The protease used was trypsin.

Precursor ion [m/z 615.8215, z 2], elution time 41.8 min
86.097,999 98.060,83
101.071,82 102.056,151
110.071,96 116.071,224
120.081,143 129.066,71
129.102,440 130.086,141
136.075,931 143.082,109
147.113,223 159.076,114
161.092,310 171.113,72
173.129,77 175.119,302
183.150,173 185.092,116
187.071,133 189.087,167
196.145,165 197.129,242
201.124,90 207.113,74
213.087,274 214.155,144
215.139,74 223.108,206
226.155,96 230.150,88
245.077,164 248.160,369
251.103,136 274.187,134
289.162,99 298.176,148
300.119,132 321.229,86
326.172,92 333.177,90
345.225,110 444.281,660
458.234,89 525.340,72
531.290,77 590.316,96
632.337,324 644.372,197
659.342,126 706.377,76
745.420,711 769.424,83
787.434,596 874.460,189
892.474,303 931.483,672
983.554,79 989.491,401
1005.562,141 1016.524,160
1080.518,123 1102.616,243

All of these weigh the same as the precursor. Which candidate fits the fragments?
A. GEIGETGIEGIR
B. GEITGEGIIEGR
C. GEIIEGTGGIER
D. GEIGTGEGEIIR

GEIGETGIEGIR, choice A. Number of matched b and y ions: 7 for A, 4 for B, 5 for C and 4 for D.

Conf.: 99%
Peak identities: y1 +R (175.12), y3 +GI (345.23), y6 +GIE (644.37), y7 +T (745.42), y8 +E (874.46), y9 +G (931.48), b2 +GE (187.07), a2 (159.08), immonium L/I (86.10), immonium E (102.06)
Another precursor seems to contribute: KPLSVFDPVTK [z=2] - y1 (147.11), b2 (226.16), y2 (248.16), y4 (444.28), b5 (525.34), y6 (706.38), b7 (787.43), y8 (892.47), b9 (983.55), y9 (1005.56), y10 (1102.62)